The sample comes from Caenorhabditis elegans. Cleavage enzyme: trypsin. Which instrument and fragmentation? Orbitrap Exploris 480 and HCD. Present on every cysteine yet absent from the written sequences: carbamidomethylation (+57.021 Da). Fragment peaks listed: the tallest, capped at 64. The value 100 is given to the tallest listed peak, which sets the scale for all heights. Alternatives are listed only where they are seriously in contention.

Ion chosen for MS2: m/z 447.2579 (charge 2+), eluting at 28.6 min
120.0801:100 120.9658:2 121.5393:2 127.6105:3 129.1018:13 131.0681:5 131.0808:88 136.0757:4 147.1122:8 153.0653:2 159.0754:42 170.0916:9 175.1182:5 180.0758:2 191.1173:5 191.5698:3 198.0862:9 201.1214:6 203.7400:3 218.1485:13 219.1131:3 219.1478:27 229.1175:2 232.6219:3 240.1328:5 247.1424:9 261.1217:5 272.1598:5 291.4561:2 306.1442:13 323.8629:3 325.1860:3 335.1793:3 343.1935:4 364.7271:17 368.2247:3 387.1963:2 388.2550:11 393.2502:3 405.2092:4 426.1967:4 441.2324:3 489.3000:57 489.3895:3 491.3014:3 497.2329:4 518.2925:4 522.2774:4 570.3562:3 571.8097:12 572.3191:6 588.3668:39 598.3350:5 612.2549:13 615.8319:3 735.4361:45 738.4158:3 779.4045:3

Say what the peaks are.
147.1122	y1 +K
218.1485	y2 +A
388.2550	y4 +GI
489.3000	y5 +T
588.3668	y6 +V
735.4361	y7 +F
368.2247	y7(2+)
159.0754	b2 +SA
306.1442	b3 +F
405.2092	b4 +V
129.1018	y1-18
201.1214	y2-17
570.3562	y6-18
387.1963	b4-18
131.0808	a2
191.1173	internal AF-28
219.1131	internal AF
219.1478	internal FV-28
247.1424	internal FV
272.1598	internal TGI
343.1935	internal TGIA
120.0801	immonium F

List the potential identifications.
SAFVTGIAK
Match confidence: 99%

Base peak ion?
Ion immonium F is the peak at m/z 120.0801: the immonium ion of phenylalanine.

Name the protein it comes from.
Cytoplasmic FMR1-interacting protein homolog (gex-2, O44518), residues 50 to 58.